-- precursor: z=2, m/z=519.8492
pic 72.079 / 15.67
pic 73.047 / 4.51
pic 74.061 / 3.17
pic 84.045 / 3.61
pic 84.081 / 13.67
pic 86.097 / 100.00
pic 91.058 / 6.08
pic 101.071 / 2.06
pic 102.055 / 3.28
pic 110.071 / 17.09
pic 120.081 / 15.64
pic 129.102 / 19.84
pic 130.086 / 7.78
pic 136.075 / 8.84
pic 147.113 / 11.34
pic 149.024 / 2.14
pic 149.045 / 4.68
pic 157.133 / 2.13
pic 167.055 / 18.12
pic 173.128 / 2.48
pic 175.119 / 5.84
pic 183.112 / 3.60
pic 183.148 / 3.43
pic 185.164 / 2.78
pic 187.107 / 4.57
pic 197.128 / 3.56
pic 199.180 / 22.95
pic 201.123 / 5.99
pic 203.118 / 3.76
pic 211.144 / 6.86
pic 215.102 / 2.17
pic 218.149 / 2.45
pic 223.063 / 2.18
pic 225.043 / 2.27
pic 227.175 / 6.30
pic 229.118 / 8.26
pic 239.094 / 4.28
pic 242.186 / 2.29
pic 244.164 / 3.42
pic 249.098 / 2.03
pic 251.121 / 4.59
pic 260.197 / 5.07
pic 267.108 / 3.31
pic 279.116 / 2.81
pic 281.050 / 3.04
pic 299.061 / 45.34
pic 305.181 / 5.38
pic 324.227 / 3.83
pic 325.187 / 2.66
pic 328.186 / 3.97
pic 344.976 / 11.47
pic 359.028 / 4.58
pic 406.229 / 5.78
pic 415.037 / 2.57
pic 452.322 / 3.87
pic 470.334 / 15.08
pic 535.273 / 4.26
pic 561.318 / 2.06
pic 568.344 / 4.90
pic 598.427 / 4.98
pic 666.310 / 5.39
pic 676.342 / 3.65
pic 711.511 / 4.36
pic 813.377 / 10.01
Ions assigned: 72.079 imm(V); 84.081 imm(K-NH3); 86.097 imm(L/I); 129.102 y1-H2O+; 130.086 y1-NH3+; 147.113 y1+; 201.123 a2+; 229.118 b2+; 242.186 y2-H2O+; 260.197 y2+; 324.227 internal PLL; 328.186 b3+; 452.322 y4-H2O+; 470.334 y4+; 598.427 y5+; 711.511 y6+
Suggested sequence: LDVIKPLLK
Assignment confidence: 99%
Formula: C50H91N11O12; Calculated monoisotopic mass: 1037.6849 Da; Intensity explained: 43%; Bond coverage: 6 of 8; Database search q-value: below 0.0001; Taxon: Schistosoma mansoni; Precursor neutral mass: 1037.684 Da
Likely also present: LLFMETSAK, charge 2, m/z 520.28; its peaks: 218.149 y2+; 227.175 b2+; 305.181 y3+; 406.229 y4+; 535.273 y5+; 666.310 y6+; 813.377 y7+

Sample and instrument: Sample: Schistosoma mansoni. Experimental condition: material: male posterior third (back end); time: adult, 45 days after mouse infection; sex: male. The enzyme used for digestion was trypsin.